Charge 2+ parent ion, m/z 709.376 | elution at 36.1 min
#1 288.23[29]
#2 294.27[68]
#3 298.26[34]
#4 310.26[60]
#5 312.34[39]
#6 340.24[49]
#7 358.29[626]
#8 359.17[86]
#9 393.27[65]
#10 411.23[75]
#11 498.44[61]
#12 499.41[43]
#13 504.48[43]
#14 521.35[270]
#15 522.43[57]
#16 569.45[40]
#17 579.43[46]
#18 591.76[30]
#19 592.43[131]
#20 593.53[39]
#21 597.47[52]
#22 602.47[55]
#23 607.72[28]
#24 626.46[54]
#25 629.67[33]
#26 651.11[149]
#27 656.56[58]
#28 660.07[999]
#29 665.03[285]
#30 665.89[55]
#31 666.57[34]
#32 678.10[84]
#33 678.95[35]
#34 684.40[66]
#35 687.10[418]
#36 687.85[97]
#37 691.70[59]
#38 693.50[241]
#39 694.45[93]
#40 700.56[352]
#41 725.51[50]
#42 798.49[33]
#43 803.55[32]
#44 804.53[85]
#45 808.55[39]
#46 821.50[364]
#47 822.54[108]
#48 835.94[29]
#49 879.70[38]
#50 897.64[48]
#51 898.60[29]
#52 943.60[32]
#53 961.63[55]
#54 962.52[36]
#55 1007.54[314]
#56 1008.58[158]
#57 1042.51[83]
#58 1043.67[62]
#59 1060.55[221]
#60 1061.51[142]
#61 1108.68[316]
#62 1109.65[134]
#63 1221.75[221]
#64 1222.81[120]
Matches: {"VPITWQTAYPGGK": 0.99}
Chemical formula: C67H100N16O18; Explained intensity: 74%; Cleavages seen: 9 of 12
Assigned peaks: 310.26: b3+, 340.24: y4-H2O+, 358.29: y4+, 359.17: y4+ M+1, 393.27: b4-H2O+, 521.35: y5+, 522.43: y5+ M+1, 569.45: a5+, 579.43: b5-H2O+, 592.43: y6+, 593.53: y6+ M+1, 597.47: b5+, 651.11: y12-H2O++, 660.07: y12++, 693.50: y7+, 694.45: y7+ M+1, 700.56: parent-H2O++, 725.51: b6+, 798.49: a7+, 803.55: y8-H2O+, 804.53: y8-NH3+, 808.55: b7-H2O+, 821.50: y8+, 822.54: y8+ M+1, 897.64: b8+, 898.60: b8+ M+1, 1007.54: y9+, 1008.58: y9+ M+1, 1042.51: b9-H2O+, 1060.55: b9+, 1061.51: b9+ M+1, 1108.68: y10+, 1109.65: y10+ M+1, 1221.75: y11+, 1222.81: y11+ M+1

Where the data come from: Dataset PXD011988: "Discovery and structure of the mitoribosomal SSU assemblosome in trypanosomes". Taxon: Trypanosoma brucei brucei TREU927. Conditions of this sample: strain: TREU927; material: affinity-purified mitoribosomal small subunit assembly intermediate. The digestion used trypsin. Acquisition was done on LTQ Orbitrap Elite. Fragment tolerance: 0.5 m/z.